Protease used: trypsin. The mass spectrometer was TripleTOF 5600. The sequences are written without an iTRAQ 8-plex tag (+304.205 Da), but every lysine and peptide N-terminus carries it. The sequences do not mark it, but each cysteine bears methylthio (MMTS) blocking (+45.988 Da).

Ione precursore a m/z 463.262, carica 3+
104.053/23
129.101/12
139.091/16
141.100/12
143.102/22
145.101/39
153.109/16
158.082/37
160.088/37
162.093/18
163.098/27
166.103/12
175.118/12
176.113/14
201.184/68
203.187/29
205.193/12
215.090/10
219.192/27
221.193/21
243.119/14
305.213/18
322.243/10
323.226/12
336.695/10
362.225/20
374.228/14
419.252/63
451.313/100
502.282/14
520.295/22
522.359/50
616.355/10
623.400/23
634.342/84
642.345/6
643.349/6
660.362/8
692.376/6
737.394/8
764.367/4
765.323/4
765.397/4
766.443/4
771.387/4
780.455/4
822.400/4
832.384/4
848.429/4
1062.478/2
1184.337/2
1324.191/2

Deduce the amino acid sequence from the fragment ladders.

For precursor m/z 463.262 and charge 3+: neutral mass 1386.764 Da.

The y series is read from the C-terminus and starts from water plus a proton (19.018):
y1 451.313: +432.295 = K(+304.21)
y2 522.359: +71.046 = A
y3 623.400: +101.041 = T
MH+ - last y ion: 764.37 = an open gap

b ions in order from the N-terminus, measured from a proton (1.007):
b1 419.252: +418.245 = N with the terminal +304.21
b2 520.295: +101.043 = T
b3 634.342: +114.047 = N
b4 765.397: +131.055 = M
From the end of the b ladder to the whole peptide (MH+, less water): 604.36 = an open gap

NTNMTAK matches; calculated mass 1386.775 Da.

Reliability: fairly confident, 90%
Peak assignments:
| m/z | ion |
|---|---|
| 104.05 | immonium M |
| 305.21 | intact tag |
| 419.25 | b_1 |
| 451.31 | y_1 |
| 502.28 | b_2-H2O |
| 520.30 | b_2 |
| 522.36 | y_2 |
| 623.40 | y_3 |
| 634.34 | b_3 |
| 765.40 | b_4 |
| 848.43 | b_5-H2O |